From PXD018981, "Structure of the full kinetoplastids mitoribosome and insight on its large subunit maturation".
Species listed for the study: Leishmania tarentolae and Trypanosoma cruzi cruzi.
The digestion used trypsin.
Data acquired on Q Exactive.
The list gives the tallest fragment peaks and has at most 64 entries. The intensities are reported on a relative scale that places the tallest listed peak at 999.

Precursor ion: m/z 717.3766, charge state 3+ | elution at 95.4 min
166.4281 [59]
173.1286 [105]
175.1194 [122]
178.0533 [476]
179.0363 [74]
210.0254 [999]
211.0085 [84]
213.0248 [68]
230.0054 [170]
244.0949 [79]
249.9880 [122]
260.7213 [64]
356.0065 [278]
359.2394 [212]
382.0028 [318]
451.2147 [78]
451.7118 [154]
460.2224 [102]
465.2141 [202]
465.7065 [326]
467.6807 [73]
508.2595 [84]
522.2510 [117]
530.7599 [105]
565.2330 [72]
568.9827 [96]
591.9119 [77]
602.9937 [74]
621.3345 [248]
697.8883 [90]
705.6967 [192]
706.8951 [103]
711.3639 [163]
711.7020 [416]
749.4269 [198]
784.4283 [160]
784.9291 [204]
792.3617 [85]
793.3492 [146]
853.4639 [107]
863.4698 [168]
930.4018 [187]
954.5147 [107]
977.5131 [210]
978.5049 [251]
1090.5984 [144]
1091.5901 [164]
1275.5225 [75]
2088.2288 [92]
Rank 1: QDTTHGVAHLLNNKFDIAR [99%]
PTMs: none | Monoisotopic mass: 2149.1028 Da | Matched intensity: 43% | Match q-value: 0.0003
Identified fragments: 175.1194 is y1 | 359.2394 is y3 | 621.3345 is y5 | 749.4269 is y6 | 863.4698 is y7 | 977.5131 is y8 | 1090.5984 is y9 | 784.4283 is y14^2 | 244.0949 is b2 | 530.7599 is b10^2 | 565.2330 is b5-H2O | 792.3617 is b8-H2O | 793.3492 is b8-NH3 | 930.4018 is b9-NH3 | 465.2141 is b9-H2O^2 | 465.7065 is b9-NH3^2 | 522.2510 is b10-NH3^2 | 711.3639 is precursor-H2O^3 | 711.7020 is precursor-NH3^3 | 784.9291 is y14^2 13C